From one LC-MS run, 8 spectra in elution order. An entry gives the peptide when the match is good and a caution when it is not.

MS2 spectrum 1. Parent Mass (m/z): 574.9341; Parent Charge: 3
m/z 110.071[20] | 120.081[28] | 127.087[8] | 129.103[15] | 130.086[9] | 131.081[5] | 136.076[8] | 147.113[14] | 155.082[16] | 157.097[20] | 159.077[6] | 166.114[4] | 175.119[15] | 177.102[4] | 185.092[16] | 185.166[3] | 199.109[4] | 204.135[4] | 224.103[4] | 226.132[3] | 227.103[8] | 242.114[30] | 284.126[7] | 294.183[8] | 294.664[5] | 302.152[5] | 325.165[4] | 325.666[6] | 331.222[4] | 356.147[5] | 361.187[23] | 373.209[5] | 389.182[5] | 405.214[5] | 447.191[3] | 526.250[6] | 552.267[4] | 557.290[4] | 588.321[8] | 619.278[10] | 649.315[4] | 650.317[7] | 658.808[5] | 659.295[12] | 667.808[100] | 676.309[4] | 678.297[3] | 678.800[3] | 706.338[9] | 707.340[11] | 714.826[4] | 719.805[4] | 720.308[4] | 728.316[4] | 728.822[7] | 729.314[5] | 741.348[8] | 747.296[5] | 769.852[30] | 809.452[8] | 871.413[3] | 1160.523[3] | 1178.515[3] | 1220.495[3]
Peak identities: 175.119 is y1, 331.222 is y2, 166.114 is y2 2+, 588.321 is y4, 294.664 is y4 2+, 526.250 is y8 2+, 619.278 is y10 2+, 667.808 is y11 2+, 741.348 is y12 2+, 769.852 is y13 2+, 185.092 is b2, 242.114 is b3, 389.182 is b4, 658.808 is y11-H2O 2+, 659.295 is y11-NH3 2+, 224.103 is b3-H2O, 157.097 is a2, 361.187 is a4, 127.087 is int. PG-CO, 155.082 is int. PG, 284.126 is int. PGE, 302.152 is int. PGF, 447.191 is int. PGEY, 120.081 is F immonium, 136.076 is Y immonium
Peptide call: SPGFPGEYANDQERR, probability 0.99
Backbone bonds with an ion: 8 of 14
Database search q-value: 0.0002
Protein: Mannan-binding lectin serine protease 2 (MASP2, O00187)
Cleavage: one end was not made by the enzyme

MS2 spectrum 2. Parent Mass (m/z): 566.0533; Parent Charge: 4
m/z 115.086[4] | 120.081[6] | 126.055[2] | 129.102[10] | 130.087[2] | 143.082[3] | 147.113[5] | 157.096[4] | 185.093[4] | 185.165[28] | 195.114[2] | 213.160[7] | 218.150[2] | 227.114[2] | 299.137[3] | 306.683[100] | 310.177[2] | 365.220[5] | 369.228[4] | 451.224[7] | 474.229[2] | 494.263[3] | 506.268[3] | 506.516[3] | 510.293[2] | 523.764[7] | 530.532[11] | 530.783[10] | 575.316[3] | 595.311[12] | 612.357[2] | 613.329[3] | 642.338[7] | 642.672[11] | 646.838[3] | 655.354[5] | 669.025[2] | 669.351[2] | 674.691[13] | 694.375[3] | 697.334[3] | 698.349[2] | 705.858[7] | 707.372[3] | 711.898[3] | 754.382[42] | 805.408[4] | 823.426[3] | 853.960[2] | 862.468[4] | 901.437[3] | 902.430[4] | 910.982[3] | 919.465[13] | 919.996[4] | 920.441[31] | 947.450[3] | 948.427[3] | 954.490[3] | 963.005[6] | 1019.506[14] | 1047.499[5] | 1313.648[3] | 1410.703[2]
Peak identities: 369.228 is y3, 612.357 is y5, 306.683 is y5 2+, 655.354 is y11 2+, 711.898 is y12 2+, 862.468 is y15 2+, 575.316 is y15 3+, 613.329 is y17 3+, 963.005 is y18 2+, 642.338 is y18 3+, 674.691 is y19 3+, 506.268 is y19 4+, 530.532 is y20 4+, 143.082 is b2, 646.838 is y11-NH3 2+, 853.960 is y15-NH3 2+, 910.982 is y17-NH3 2+, 954.490 is y18-NH3 2+, 115.086 is a2, 299.137 is int. PSGG, 120.081 is F immonium, 506.516 is y19 4+ isotope, 530.783 is y20 4+ isotope, 642.672 is y18 3+ isotope
Peptide call: AAPPSGGPGFLSIERPDSRPPR, probability 0.90
Backbone bonds with an ion: 9 of 21
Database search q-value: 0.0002
Cleavage: one end was not made by the enzyme

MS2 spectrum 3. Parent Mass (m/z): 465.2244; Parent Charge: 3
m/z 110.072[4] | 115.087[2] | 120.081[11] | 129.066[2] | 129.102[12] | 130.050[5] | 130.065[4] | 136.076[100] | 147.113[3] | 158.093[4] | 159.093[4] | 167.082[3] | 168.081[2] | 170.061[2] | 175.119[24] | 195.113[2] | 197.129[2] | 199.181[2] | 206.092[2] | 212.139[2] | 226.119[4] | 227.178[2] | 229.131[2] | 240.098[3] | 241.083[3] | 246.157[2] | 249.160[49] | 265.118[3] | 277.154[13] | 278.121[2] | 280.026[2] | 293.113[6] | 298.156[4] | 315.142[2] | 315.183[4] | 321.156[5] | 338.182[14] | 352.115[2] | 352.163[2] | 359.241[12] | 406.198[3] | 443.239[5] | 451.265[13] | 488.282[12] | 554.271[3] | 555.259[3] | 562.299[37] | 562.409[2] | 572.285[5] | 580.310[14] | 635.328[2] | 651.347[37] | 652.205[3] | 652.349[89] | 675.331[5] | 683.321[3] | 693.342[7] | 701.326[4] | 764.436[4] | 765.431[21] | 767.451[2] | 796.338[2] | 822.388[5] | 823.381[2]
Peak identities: 175.119 is y1, 338.182 is y2, 451.265 is y3, 562.299 is y4, 693.342 is y5, 822.388 is y6, 315.183 is b2, 158.093 is b2 2+, 443.239 is b3, 572.285 is b4, 701.326 is b5, 321.156 is y2-NH3, 675.331 is y5-H2O, 298.156 is b2-NH3, 554.271 is b4-H2O, 555.259 is b4-NH3, 683.321 is b5-H2O, 249.160 is int. LY-CO, 277.154 is int. LY, 315.142 is int. WQ, 136.076 is Y immonium, 159.093 is W immonium
Peptide call: KWQEEME(-h2o)LYR, probability 0.80

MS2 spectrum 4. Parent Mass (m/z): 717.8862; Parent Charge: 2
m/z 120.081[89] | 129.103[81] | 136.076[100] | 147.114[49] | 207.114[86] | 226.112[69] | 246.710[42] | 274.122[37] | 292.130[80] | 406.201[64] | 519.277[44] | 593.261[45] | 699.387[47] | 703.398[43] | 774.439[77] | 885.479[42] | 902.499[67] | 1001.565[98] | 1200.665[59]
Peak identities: 147.114 is y1, 406.201 is y4, 519.277 is y5, 703.398 is y7, 774.439 is y8, 902.499 is y9, 1001.565 is y10, 1200.665 is y13, 292.130 is b3, 129.103 is y1-H2O, 885.479 is y9-NH3, 274.122 is b3-H2O, 207.114 is a2, 136.076 is Y immonium
Peptide call: AYGAAVQAAILSGDK, probability 0.99
Backbone bonds with an ion: 9 of 14
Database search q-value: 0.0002
Protein: Heat shock cognate 71 kDa protein (HSPA8, P11142)
Cleavage: one end was not made by the enzyme

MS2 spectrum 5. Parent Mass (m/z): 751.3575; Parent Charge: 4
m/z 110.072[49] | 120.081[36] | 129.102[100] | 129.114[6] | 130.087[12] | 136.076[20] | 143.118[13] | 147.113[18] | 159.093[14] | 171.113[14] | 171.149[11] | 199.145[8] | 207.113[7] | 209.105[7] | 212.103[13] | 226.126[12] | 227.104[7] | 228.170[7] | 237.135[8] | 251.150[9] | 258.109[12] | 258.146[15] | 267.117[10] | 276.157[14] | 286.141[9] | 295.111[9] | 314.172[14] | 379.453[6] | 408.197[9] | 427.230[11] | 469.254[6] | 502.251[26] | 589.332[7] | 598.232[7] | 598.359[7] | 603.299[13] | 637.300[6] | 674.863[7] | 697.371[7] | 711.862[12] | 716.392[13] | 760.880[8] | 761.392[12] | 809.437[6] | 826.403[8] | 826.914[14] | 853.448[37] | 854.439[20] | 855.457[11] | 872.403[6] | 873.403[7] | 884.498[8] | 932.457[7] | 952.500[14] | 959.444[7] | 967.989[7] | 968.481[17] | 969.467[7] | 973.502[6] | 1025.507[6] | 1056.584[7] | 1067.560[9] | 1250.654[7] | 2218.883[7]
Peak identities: 147.113 is y1, 469.254 is y4, 697.371 is y6, 853.448 is y8, 427.230 is y8 2+, 968.481 is y9, 1067.560 is y10, 199.145 is b2, 314.172 is b3, 872.403 is b8, 969.467 is b9, 129.102 is y1-H2O, 130.087 is y1-NH3, 171.149 is a2, 286.141 is int. GVE, 110.072 is H immonium, 120.081 is F immonium, 136.076 is Y immonium, 159.093 is W immonium, 873.403 is b8 isotope
Peptide call: VVDVSQEDPEVQFNWYVDGVEVHNAK, probability 0.90
Backbone bonds with an ion: 10 of 25
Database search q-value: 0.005
Protein: Immunoglobulin heavy constant gamma 4 (IGHG4, P01861)
Cleavage: one end was not made by the enzyme

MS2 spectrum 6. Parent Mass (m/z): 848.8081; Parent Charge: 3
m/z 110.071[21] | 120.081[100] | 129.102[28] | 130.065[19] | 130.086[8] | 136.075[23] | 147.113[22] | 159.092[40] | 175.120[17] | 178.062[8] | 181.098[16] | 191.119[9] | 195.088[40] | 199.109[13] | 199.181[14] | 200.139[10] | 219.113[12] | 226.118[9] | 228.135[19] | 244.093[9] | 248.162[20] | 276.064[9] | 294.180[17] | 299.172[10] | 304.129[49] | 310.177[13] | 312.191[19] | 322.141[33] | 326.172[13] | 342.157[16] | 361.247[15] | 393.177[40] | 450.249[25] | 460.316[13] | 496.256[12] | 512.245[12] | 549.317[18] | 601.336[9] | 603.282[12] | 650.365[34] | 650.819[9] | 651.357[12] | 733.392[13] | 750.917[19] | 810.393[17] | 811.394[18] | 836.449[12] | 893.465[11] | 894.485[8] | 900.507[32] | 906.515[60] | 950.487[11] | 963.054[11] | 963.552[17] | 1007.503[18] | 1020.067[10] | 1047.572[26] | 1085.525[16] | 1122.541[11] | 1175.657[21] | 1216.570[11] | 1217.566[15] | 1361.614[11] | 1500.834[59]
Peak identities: 147.113 is y1, 248.162 is y2, 361.247 is y3, 460.316 is y4, 900.507 is y8, 1047.572 is y9, 1175.657 is y10, 1500.834 is y13, 750.917 is y13 2+, 906.515 is y16 2+, 963.054 is y17 2+, 1020.067 is y18 2+, 322.141 is b3, 393.177 is b4, 733.392 is b7, 129.102 is y1-H2O, 130.086 is y1-NH3, 304.129 is b3-H2O, 603.282 is b6-NH3, 181.098 is int. PT-H2O, 191.119 is int. FA-CO, 199.109 is int. PT, 200.139 is int. LN-CO, 219.113 is int. FA, 228.135 is int. LN, 294.180 is int. LPT-H2O, 299.172 is int. ALN, 312.191 is int. LPT, 326.172 is int. PEV, 601.336 is int. PEVKF, 120.081 is F immonium, 963.552 is y17 2+ isotope
Peptide call: SSFALNLPTLPEVKFPEVDVLTK, probability 0.99
Backbone bonds with an ion: 13 of 22
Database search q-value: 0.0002
Protein: Apolipoprotein B-100 (APOB, P04114)
Cleavage: one end was not made by the enzyme

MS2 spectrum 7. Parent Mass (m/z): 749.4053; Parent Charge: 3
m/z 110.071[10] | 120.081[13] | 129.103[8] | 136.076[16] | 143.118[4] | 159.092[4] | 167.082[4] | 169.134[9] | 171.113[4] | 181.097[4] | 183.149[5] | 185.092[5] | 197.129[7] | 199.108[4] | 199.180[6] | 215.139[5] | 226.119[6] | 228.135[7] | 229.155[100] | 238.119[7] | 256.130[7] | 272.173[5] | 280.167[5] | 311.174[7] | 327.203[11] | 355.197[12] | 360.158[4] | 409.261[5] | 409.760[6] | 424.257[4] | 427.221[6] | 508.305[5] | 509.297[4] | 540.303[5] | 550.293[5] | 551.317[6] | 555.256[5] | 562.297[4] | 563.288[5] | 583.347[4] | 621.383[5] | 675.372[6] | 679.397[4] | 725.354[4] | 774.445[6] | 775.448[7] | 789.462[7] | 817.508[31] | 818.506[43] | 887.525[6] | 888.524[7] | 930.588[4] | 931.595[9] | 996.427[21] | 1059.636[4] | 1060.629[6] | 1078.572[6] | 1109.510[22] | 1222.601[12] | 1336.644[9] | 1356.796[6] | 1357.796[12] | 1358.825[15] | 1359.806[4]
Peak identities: 229.155 is y2, 583.347 is y6, 550.293 is b5, 996.427 is b9, 1109.510 is b10, 555.256 is b10 2+, 1222.601 is b11, 1336.644 is b12, 725.354 is b13 2+, 238.119 is int. PTG-H2O, 256.130 is int. PTG, 355.197 is int. PTGV, 110.071 is H immonium
Peptide call: HLEGISDEDIINITLPTGVPI, probability 0.90
Backbone bonds with an ion: 8 of 20
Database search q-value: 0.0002
Protein: Bisphosphoglycerate mutase (BPGM, P07738)
Cleavage: one end was not made by the enzyme

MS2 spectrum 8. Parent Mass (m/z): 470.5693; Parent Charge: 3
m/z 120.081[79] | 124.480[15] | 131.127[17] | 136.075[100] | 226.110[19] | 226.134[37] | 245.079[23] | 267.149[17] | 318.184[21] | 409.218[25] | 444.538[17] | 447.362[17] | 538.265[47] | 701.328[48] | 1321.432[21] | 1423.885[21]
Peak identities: 409.218 is y3, 538.265 is y4, 701.328 is y5, 318.184 is b3, 120.081 is F immonium, 136.075 is Y immonium
Peptide call: FLGMFLYEYAR, probability 0.90
Backbone bonds with an ion: 4 of 10
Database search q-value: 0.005
Protein: Albumin (ALB, P02768)
Cleavage: one end was not made by the enzyme

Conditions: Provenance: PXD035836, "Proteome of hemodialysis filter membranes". The material is from Homo sapiens. Sample conditions: material: hemodialysis membrane eluate; clinical group: end stage renal disease; treatment: hemodialysis; extract: chaotropic buffer elution; time: day 5; method: Orbitrap Exploris 480 with FAIMS. The peptides come from proteins digested with trypsin. Ions fragmented via HCD.